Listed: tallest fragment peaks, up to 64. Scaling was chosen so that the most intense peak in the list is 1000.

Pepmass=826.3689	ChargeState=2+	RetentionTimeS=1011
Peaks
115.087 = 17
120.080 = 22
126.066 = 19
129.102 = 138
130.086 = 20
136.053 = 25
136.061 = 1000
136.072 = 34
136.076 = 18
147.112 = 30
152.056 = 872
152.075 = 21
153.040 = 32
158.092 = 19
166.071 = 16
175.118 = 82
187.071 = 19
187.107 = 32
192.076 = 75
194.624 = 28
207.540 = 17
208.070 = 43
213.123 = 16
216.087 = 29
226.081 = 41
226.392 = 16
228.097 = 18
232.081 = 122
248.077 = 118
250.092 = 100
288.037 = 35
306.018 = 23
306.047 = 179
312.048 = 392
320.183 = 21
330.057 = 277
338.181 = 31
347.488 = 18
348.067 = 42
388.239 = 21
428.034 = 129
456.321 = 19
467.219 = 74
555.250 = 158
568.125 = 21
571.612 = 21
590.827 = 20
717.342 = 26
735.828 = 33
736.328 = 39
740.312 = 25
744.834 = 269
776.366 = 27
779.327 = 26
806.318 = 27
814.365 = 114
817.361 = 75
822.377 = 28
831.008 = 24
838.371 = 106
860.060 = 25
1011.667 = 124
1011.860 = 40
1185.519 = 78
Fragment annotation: 338.18 -> y_2 +RY | 467.22 -> y_3 +E | 838.37 -> y_7 | 555.25 -> y_9++ +RD | 213.12 -> b_2 +[Formyl]-AL | 814.37 -> b_7 | 1185.52 -> b_11 | 735.83 -> b_13++ +ER | 817.36 -> precursor-H2O++ | 136.08 -> immonium Y | 736.33 -> b_13++ 13C
Top hit: [Formyl]-ALQSDRDGGQEERY
Confidence in the match: 40%
Precursor neutral mass: 1650.723 Da

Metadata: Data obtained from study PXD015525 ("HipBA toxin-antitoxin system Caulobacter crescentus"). The biological material was derived from Caulobacter vibrioides NA1000. Experimental condition: strain: NA1000; material: cells; genotype: wild type; time: exponential phase; medium: PYE; extract: SCX fraction, IMAC phosphopeptide enrichment. The peptides come from proteins digested with trypsin. The mass spectrometer used was Q Exactive, with HCD as the fragmentation method.